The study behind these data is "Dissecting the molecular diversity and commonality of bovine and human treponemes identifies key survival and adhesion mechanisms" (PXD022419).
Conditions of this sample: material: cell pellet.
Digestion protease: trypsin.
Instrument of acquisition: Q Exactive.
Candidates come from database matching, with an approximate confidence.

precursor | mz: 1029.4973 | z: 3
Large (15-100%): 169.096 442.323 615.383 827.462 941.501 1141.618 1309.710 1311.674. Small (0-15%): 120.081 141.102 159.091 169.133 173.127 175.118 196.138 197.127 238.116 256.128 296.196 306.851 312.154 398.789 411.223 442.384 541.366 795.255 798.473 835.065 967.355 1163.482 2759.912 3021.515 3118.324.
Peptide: FGSDDSEQTPVVDSIEAPASLNPDVIVER (prob. 90%)
Molecular formula: C132H208N34O51; Monoisotopic mass: 3085.4728 Da; Error: -0.9 ppm; Share of listed intensity explained: 71%; Cleavages seen: 8 of 28; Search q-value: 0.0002; Protein match: FliA/WhiG family RNA polymerase sigma factor (HMPREF9195_00323, A0AA87NTE3); Neutral mass: 3085.470 Da
Peak identities:
| m/z | ion |
|---|---|
| 120.081 | immonium F |
| 141.102 | AP-CO internal |
| 169.096 | AP internal |
| 169.133 | PV-CO internal |
| 175.118 | y1 |
| 197.127 | PV internal |
| 238.116 | PAS-H2O internal |
| 256.128 | PAS internal |
| 296.196 | PVV internal |
| 312.154 | PDV internal |
| 411.223 | PVVD internal |
| 615.383 | y5 |
| 827.462 | y7 |
| 941.501 | y8 |
| 967.355 | b9 |
| 1141.618 | y10 |
| 1163.482 | b11 |
| 1309.710 | y12 |